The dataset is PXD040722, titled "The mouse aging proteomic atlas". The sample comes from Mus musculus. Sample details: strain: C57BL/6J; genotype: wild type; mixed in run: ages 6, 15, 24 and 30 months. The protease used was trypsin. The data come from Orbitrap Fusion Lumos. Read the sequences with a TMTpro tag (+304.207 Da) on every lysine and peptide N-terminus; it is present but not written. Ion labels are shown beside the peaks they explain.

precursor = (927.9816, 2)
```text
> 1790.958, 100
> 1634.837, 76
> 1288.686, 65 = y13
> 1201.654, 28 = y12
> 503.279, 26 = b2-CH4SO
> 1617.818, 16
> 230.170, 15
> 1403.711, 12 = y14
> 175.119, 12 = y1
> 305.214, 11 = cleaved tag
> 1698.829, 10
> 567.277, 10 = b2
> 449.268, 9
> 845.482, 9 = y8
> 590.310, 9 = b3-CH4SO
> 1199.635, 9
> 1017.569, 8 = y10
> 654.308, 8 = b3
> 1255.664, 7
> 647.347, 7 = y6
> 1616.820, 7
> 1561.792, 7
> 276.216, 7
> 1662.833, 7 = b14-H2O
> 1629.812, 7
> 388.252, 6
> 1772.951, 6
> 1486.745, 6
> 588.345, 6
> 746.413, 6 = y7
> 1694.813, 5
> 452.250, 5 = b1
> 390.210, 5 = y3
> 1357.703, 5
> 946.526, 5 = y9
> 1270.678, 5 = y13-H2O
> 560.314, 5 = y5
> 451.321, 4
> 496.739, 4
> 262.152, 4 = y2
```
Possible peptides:
  M[+15.9949]DSPSATVVSAVQSR	almost certain, 99%
Modifications: oxidation on M1
Formula: C70[13C]7H132N20[15N]2O28S
Monoisotopic mass: 1853.9478 Da
Explained intensity: 44%
Bond coverage: 12 of 14
Measured neutral mass: 1853.949 Da